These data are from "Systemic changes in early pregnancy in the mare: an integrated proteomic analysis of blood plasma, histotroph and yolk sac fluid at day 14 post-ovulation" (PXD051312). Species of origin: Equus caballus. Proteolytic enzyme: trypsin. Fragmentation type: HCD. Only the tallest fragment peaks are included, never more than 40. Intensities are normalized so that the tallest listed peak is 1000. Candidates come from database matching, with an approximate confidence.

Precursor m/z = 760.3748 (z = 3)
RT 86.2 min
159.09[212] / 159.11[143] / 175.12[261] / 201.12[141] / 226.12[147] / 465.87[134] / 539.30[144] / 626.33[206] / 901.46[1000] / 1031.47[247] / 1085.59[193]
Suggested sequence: MLGKEEDEVYALGAFSGLHGR
Chance of being right: 90%
Bonds covered: 6 of 20; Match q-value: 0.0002; From protein: Vanin 2 (VNN1, A0A5F5Q314); Location: 373-393; Species: Equus caballus
Peak labels: 901.46 [y9]; 175.12 [y1]; 1031.47 [b9]; 626.33 [y6]; 1085.59 [y11]; 539.30 [y5]